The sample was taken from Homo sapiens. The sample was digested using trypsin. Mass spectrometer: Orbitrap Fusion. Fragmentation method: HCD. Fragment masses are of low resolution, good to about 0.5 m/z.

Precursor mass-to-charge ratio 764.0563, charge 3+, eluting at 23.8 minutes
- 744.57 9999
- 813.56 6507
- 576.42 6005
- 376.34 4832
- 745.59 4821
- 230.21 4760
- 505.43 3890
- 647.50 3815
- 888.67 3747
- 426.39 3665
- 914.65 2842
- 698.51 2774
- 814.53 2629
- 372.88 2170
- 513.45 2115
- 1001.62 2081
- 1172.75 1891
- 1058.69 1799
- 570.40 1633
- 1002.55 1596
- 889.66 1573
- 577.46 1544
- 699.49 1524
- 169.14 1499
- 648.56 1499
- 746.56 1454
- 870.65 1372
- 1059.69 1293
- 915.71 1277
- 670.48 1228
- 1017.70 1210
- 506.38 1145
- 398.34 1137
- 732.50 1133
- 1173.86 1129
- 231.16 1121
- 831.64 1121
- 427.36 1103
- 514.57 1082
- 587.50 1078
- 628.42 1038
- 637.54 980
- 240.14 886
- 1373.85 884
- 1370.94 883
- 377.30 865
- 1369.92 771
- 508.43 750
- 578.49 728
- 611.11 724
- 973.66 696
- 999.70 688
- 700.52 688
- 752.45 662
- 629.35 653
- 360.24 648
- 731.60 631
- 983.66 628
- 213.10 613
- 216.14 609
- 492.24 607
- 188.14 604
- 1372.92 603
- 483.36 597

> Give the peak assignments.
376.34 y1+, 505.43 y2+, 576.42 y3+, 647.50 y4+, 744.57 y5+, 372.88 y5++, 831.64 y6+, 888.67 y7+, 1017.70 y8+, 426.39 b2+, 513.45 b3+, 570.40 b4+, 698.51 b5+, 813.56 b6+, 914.65 b7+, 1001.62 b8+, 1058.69 b9+, 1172.75 b10+, 637.54 b11++, 870.65 y7-H2O+, 999.70 y8-H2O+, 983.66 b8-H2O+, 628.42 b11-H2O++, 398.34 a2+, 670.48 a5+, 377.30 y1+ isotope, 427.36 b2+ isotope, 506.38 y2+ isotope, 577.46 y3+ isotope, 648.56 y4+ isotope, 699.49 b5+ isotope, 745.59 y5+ isotope, 915.71 b7+ isotope, 1002.55 b8+ isotope, 1059.69 b9+ isotope, 1173.86 b10+ isotope

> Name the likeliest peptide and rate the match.
(+229.16)-PVSGQDTSGNTEGSPAAEK(+229.16), probability 0.99

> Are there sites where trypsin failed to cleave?
There are none.